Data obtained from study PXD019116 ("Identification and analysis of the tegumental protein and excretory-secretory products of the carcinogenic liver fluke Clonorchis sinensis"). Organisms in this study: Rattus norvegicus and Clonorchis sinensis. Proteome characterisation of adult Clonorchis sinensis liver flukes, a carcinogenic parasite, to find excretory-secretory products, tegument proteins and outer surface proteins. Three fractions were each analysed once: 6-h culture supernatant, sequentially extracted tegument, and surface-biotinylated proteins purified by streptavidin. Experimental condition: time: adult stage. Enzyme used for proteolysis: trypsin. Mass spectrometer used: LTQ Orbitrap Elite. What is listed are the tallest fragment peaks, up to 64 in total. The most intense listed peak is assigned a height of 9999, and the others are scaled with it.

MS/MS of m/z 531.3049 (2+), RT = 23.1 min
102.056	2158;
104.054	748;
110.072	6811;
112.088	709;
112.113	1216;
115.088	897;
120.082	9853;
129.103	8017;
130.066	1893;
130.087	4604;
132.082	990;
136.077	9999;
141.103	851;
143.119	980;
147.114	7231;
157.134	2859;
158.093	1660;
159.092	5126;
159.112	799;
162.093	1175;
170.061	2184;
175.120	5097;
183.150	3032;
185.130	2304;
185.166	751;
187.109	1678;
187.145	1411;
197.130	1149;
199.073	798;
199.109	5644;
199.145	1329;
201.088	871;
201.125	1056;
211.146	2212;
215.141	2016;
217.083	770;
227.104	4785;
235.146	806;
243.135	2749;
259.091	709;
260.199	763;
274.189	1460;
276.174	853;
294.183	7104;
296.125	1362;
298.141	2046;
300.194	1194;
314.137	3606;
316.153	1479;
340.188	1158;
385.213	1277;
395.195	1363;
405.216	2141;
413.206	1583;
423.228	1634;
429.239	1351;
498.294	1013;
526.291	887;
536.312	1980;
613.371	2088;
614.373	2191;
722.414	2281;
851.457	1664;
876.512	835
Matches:
  LPESVLEFK (99%)
PTMs: none
Elemental formula: C50H80N10O15
Mass error: +13.9 ppm
Explained intensity: 46%
Bond coverage: 6 of 8
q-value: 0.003
Source protein: Radixin (CLF_113081, G7YXL1)
Specificity: one end was not made by the enzyme
Fragment assignments: 147.114 (y1), 294.183 (y2), 423.228 (y3), 536.312 (y4), 722.414 (y6), 851.457 (y7), 211.146 (b2), 340.188 (b3), 526.291 (b5), 129.103 (y1-H2O), 130.087 (y1-NH3), 276.174 (y2-H2O), 405.216 (y3-H2O), 183.150 (a2), 498.294 (a5), 296.125 (int(PES-H2O)), 298.141 (int(ESV-H2O)), 300.194 (int(SVL)), 314.137 (int(PES)), 316.153 (int(ESV)), 413.206 (int(PESV)), 429.239 (int(ESVL)), 102.056 (imm(E)), 120.082 (imm(F))